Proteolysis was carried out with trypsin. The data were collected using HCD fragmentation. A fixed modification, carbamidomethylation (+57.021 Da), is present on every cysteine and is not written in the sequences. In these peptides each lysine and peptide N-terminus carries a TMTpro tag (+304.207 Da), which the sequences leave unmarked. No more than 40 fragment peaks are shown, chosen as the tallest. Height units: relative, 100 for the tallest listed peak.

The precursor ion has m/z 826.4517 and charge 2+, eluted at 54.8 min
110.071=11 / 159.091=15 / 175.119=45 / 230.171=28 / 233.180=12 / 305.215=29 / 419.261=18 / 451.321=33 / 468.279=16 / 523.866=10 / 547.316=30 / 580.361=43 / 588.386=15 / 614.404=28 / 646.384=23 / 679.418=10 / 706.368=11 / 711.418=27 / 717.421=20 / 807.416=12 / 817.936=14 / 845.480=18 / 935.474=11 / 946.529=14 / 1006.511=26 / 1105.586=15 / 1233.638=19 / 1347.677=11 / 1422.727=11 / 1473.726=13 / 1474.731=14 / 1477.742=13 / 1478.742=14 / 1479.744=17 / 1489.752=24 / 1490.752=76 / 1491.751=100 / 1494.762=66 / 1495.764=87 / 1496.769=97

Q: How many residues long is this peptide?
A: Residues: 11.

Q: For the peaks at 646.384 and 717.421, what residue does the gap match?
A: It works out to 71.037, which fits alanine (A) (residue mass 71.037).

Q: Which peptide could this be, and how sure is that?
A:
1. NQVAQTWTMLR (confident)

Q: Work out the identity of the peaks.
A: 159.091 immonium W, 175.119 y1, 305.215 intact tag, 419.261 b1, 547.316 b2, 646.384 b3, 706.368 y5, 717.421 b4, 807.416 y6, 817.936 precursor-NH3++, 845.480 b5, 935.474 y7, 946.529 b6, 1006.511 y8, 1105.586 y9, 1233.638 b8, 1347.677 b9-NH3

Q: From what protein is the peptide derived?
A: GATOR2 complex protein WDR24 (WDR24, Q96S15), residues 443 to 453.

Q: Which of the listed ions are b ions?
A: b1, b2, b3, b4, b5, b6 and b8.

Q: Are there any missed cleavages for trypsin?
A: No.

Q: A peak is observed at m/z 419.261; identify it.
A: m/z 419.261 corresponds to b1, i.e. the first residue (N), charge 1+.